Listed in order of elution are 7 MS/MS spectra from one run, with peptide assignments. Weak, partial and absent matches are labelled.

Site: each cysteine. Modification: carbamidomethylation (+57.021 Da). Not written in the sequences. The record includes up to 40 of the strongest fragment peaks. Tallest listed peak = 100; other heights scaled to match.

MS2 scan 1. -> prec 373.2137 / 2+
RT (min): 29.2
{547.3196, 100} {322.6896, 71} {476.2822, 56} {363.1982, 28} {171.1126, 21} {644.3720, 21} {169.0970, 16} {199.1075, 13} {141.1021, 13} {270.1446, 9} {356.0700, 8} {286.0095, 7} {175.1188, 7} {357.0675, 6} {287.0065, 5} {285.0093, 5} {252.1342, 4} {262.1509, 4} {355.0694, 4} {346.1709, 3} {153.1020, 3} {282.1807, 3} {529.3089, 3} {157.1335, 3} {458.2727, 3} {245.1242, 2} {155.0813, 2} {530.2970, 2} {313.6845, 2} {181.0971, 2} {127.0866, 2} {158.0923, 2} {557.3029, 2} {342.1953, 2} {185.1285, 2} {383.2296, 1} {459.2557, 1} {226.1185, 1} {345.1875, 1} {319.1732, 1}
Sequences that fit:
  TPALTSR - confident, 99%
Molecular formula: C31H56N10O11 | Calculated monoisotopic mass: 744.4130 Da | Neutral mass: 744.413 Da | Residues the ladder does not order: none
Labelled peaks:
- 141.1021: internal-PA-CO
- 157.1335: internal-AL-CO
- 158.0923: y1-NH3
- 169.0970: internal-PA
- 171.1126: a2
- 175.1188: y1
- 181.0971: b2-H2O
- 185.1285: internal-AL
- 199.1075: b2
- 245.1242: y2-NH3
- 252.1342: b3-H2O
- 262.1509: y2
- 270.1446: b3
- 282.1807: internal-PAL
- 313.6845: y6-H2O 2+
- 322.6896: y6 2+
- 345.1875: y3-H2O
- 346.1709: y3-NH3
- 363.1982: y3
- 383.2296: b4
- 458.2727: y4-H2O
- 459.2557: y4-NH3
- 476.2822: y4
- 529.3089: y5-H2O
- 530.2970: y5-NH3
- 547.3196: y5
- 644.3720: y6

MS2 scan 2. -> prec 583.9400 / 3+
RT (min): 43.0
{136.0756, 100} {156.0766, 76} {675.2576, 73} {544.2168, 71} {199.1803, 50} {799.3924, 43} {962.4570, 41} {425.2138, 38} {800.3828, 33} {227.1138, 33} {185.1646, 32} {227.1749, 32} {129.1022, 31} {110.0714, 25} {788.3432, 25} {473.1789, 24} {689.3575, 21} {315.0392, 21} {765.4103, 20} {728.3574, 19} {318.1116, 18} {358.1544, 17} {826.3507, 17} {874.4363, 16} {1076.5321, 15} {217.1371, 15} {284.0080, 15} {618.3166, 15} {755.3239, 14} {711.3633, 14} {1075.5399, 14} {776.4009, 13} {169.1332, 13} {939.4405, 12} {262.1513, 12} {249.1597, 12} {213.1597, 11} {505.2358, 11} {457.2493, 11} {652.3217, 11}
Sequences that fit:
  KIADENGAYLMADMAH - fairly confident, 90%
Molecular formula: C74H116N20O25S2 | Calculated monoisotopic mass: 1748.7862 Da | Neutral mass: 1748.798 Da | Residues the ladder does not order: K1-G7
Labelled peaks:
- 110.0714: imm. H
- 136.0756: imm. Y
- 156.0766: y1
- 227.1138: y2
- 318.1116: internal-MAD
- 358.1544: y3
- 473.1789: y4
- 544.2168: y5
- 675.2576: y6
- 728.3574: b7
- 788.3432: y7
- 799.3924: b8
- 962.4570: b9
- 1075.5399: b10

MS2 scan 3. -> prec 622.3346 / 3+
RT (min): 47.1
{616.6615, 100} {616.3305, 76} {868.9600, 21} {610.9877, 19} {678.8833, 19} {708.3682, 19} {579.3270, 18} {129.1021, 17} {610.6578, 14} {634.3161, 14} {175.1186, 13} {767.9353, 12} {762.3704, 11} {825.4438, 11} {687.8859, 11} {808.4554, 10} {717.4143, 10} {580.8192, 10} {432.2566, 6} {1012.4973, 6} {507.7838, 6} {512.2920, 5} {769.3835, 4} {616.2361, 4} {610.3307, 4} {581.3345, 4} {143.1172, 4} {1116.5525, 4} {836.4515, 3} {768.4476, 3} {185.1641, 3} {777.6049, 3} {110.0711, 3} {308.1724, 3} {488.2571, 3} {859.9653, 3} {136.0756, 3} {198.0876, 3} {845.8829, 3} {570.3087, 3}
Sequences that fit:
  QSDTGVRATLKEFKER - confident, 99%
Molecular formula: C79H133N25O27 | Calculated monoisotopic mass: 1863.9803 Da | Neutral mass: 1863.982 Da | Residues the ladder does not order: G5-L10, K14-E15
Labelled peaks:
- 175.1186: y1
- 198.0876: b2-H2O
- 432.2566: y3
- 512.2920: y13 3+
- 570.3087: b11-H2O 2+
- 579.3270: y4
- 616.3305: parent-H2O 3+
- 616.6615: parent-NH3 3+
- 708.3682: y5
- 717.4143: y12 2+
- 767.9353: y13 2+
- 825.4438: y14 2+
- 836.4515: y6
- 859.9653: y15-H2O 2+
- 868.9600: y15 2+
- 1012.4973: b10-NH3

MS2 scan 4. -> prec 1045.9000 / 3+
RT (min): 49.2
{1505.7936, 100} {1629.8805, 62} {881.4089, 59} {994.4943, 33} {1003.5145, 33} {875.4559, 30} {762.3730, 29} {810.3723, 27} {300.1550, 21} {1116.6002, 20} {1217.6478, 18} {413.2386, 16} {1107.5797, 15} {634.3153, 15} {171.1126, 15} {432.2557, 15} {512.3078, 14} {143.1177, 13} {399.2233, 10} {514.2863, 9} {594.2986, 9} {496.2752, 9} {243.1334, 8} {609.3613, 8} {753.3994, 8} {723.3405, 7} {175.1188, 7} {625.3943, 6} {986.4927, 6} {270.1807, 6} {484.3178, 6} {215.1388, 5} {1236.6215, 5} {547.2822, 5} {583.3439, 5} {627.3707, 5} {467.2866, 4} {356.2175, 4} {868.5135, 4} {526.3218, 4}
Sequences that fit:
  VYN[+0.9840]IIKKESNRQRVGLELIASENFASR - doubtful, 30%
  VYNIIKKESN[+0.9840]RQRVGLELIASENFASR - doubtful, 30%
  VYNIIKKESNRQ[+0.9840]RVGLELIASENFASR - doubtful, 25%
These differ only in where the modification sits.
Neutral mass: 3134.678 Da
Labelled peaks (first sequence):
- 143.1177: internal-GL-CO
- 171.1126: internal-GL
- 175.1188: y1
- 215.1388: internal-LE-CO
- 243.1334: internal-LE
- 270.1807: internal-VGL
- 300.1550: internal-GLE
- 356.2175: internal-LEL
- 399.2233: internal-VGLE
- 413.2386: internal-GLEL
- 594.2986: y5
- 723.3405: y6
- 753.3994: y14 2+
- 810.3723: y7
- 881.4089: y8
- 994.4943: y9
- 1107.5797: y10
- 1236.6215: y11
- 1505.7936: y14

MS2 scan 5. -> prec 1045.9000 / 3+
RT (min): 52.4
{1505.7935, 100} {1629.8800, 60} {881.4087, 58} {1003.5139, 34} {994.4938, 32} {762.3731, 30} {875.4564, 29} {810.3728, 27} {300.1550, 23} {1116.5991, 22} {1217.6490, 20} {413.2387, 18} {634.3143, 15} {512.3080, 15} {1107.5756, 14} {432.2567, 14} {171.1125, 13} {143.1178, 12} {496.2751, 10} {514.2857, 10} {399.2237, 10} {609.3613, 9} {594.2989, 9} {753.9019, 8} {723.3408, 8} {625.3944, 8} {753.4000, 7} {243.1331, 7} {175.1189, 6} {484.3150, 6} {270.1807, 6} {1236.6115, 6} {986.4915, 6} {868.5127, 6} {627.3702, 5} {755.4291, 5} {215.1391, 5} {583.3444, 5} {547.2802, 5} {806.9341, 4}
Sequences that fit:
  VYN[+0.9840]IIKKESNRQRVGLELIASENFASR - doubtful, 30%
  VYNIIKKESN[+0.9840]RQRVGLELIASENFASR - doubtful, 30%
  VYNIIKKESNRQ[+0.9840]RVGLELIASENFASR - doubtful, 25%
These differ only in where the modification sits.
Neutral mass: 3134.678 Da
Labelled peaks (first sequence):
- 175.1189: y1
- 270.1807: internal-VGL
- 300.1550: internal-GLE
- 399.2237: internal-VGLE
- 413.2387: internal-GLEL
- 594.2989: y5
- 723.3408: y6
- 753.4000: y14 2+
- 753.9019: y14 2+ 13C
- 810.3728: y7
- 881.4087: y8
- 994.4938: y9
- 1107.5756: y10
- 1236.6115: y11
- 1505.7935: y14

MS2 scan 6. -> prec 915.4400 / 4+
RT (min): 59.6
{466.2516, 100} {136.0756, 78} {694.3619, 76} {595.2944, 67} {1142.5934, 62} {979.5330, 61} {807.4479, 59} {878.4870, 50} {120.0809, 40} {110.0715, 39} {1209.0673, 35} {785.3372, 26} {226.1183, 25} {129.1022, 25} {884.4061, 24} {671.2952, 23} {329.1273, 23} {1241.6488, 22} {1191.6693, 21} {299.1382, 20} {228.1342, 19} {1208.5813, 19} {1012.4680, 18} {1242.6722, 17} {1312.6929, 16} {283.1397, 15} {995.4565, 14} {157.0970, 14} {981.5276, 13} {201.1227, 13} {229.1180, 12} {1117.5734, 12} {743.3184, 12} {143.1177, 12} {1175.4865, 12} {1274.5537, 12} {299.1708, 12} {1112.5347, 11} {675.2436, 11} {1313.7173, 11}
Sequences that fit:
  KLDPQCWGVNVQPYSGSPANFAVYTALVEPHGR via the M+1 peak - tentative, 45%
  KLDPQCWGVN[+0.9840]VQPYSGSPANFAVYTALVEPHGR - doubtful, 15%
  KLDPQCWGVNVQ[+0.9840]PYSGSPANFAVYTALVEPHGR - doubtful, 10%
  KLDPQCWGVNVQPYSGSPAN[+0.9840]FAVYTALVEPHGR - doubtful, 10%
Neutral mass: 3657.731 Da (M+1 peak)
Labelled peaks (first sequence):
- 110.0715: imm. H
- 120.0809: imm. F
- 129.1022: internal-GV-CO
- 136.0756: imm. Y
- 157.0970: internal-GV
- 201.1227: internal-LD-CO
- 226.1183: internal-PQ
- 228.1342: internal-VQ
- 229.1180: internal-LD
- 283.1397: internal-PAN
- 466.2516: y4
- 595.2944: y5
- 694.3619: y6
- 807.4479: y7
- 878.4870: y8
- 979.5330: y9
- 1142.5934: y10
- 1209.0673: b22 2+
- 1241.6488: y11
- 1312.6929: y12

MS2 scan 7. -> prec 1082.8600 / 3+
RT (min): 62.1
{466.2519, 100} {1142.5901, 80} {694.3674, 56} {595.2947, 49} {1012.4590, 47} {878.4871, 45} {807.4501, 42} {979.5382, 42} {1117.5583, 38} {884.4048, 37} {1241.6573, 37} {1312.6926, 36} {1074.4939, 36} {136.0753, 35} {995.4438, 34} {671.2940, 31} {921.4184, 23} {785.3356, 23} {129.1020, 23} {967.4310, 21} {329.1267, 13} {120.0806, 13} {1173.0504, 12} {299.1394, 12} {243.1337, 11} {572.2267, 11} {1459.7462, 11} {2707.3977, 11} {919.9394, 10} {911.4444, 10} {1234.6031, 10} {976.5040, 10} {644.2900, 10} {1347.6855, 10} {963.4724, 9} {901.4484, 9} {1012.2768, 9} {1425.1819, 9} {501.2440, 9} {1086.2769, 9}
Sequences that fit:
  [+42.0106]-QCWGVNVQPYSGSPANFAVYTALVEPHGR - fairly confident, 90%
Molecular formula: C146H212N40O43S | Calculated monoisotopic mass: 3245.5353 Da | Neutral mass: 3245.558 Da | Residues the ladder does not order: Q1-N16, P26-R29
Labelled peaks:
- 120.0806: imm. F
- 136.0753: imm. Y
- 466.2519: y4
- 501.2440: internal-PANFA
- 595.2947: y5
- 694.3674: y6
- 807.4501: y7
- 878.4871: y8
- 979.5382: y9
- 1142.5901: y10
- 1241.6573: y11
- 1312.6926: y12
- 1459.7462: y13

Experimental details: Taxon: Homo sapiens. Fragmentation method: HCD.